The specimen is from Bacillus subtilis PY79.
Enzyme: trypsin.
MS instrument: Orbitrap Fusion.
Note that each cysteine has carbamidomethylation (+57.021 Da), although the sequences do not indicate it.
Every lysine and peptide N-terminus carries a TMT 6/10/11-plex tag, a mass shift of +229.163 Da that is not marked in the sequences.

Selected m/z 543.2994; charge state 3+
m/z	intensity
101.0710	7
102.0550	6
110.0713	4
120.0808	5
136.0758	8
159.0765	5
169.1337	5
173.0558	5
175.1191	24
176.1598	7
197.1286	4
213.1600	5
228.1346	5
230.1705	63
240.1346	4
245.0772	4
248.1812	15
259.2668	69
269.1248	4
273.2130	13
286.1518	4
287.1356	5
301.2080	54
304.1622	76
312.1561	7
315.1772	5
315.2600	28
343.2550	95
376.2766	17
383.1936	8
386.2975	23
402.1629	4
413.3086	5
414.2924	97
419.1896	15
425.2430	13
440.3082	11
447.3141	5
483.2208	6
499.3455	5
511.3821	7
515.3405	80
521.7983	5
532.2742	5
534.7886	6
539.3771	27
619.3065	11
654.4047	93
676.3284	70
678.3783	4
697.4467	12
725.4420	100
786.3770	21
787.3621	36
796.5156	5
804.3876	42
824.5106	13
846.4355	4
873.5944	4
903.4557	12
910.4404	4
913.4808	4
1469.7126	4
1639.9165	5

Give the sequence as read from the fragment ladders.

Neutral mass 1626.876 Da (precursor m/z 543.2994, 3+).

From a start of water plus a proton (19.018), the y ions read from the C-terminal end:
y1 175.1191: +156.1013 = R
y2 304.1622: +129.0431 = E
y3 419.1896: +115.0274 = D
y4 532.2742: +113.0846 = L/I
y5 619.3065: +87.0323 = S
y6 676.3284: +57.0219 = G
y7 804.3876: +128.0592 = Q
y8 903.4557: +99.0681 = V
From the end of the y ladder to the whole peptide (MH+): 724.43 = an open gap

b ladder as read from the N-terminus, with a proton (1.007) as the base:
b1 343.2550: +342.2477 = L/I with the terminal +229.16
b2 440.3082: +97.0532 = P
b3 539.3771: +99.0689 = V
b4 654.4047: +115.0276 = possibly D
b5 725.4420: +71.0373 = A
b6 824.5106: +99.0686 = V

What the steps support is LPV<gap 115.0276>AVQGSLDER; they leave the rest open. Mass does not tell L from I, so L stands for either.

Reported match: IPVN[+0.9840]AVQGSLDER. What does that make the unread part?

Gap 115.0276 -> N[+0.9840] (115.027)
Its calculated mass is 1626.878 Da, and the precursor gives 1626.876.

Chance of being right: 99%
Fragment ions: 175.12 is y1 +R, 304.16 is y2 +E, 419.19 is y3 +D, 532.27 is y4 +L, 619.31 is y5 +S, 676.33 is y6 +G, 804.39 is y7 +Q, 903.46 is y8 +V, 343.26 is b1 +I, 440.31 is b2 +P, 539.38 is b3 +V, 654.40 is b4 +N[+0.9840], 725.44 is b5 +A, 824.51 is b6 +V, 286.15 is y2-H2O, 287.14 is y2-NH3, 402.16 is y3-NH3, 786.38 is y7-H2O, 787.36 is y7-NH3, 315.26 is a1, 511.38 is a3, 697.45 is a5, 796.52 is a6, 169.13 is internal PV-CO, 197.13 is internal PV, 228.13 is internal VQ, 245.08 is internal DE, 312.16 is internal PVN[+0.9840], 383.19 is internal PVN[+0.9840]A, 101.07 is Imm-Q, 102.06 is Imm-E, 230.17 is cleaved tag